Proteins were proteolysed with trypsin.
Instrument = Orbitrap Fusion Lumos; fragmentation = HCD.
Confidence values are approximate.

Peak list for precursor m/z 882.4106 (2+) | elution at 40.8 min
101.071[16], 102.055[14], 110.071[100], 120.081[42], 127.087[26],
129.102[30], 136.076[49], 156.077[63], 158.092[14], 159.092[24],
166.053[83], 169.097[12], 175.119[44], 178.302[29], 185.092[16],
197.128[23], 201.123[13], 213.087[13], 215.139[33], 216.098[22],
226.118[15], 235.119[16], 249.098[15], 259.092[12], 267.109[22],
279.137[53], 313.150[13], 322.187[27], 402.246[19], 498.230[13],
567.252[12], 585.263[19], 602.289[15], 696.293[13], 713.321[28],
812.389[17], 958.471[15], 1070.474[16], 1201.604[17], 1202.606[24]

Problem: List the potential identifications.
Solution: SPAGSNAQVEELSSQLM[Oxidation]
Certainty: very high

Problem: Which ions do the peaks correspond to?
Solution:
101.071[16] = Q immonium, 102.055[14] = E immonium, 110.071[100] = n/a, 120.081[42] = n/a, 127.087[26] = n/a,
129.102[30] = n/a, 136.076[49] = n/a, 156.077[63] = n/a, 158.092[14] = n/a, 159.092[24] = n/a,
166.053[83] = y1, 169.097[12] = n/a, 175.119[44] = n/a, 178.302[29] = n/a, 185.092[16] = b2,
197.128[23] = n/a, 201.123[13] = n/a, 213.087[13] = n/a, 215.139[33] = y2-CH4SO, 216.098[22] = internal AGS,
226.118[15] = internal PAG, 235.119[16] = n/a, 249.098[15] = n/a, 259.092[12] = n/a, 267.109[22] = n/a,
279.137[53] = y2, 313.150[13] = b4, 322.187[27] = n/a, 402.246[19] = n/a, 498.230[13] = internal PAGSNA,
567.252[12] = b7-H2O, 585.263[19] = b7, 602.289[15] = n/a, 696.293[13] = b8-NH3, 713.321[28] = b8,
812.389[17] = b9, 958.471[15] = n/a, 1070.474[16] = b11, 1201.604[17] = n/a, 1202.606[24] = n/a

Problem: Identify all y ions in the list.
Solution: y1 and y2.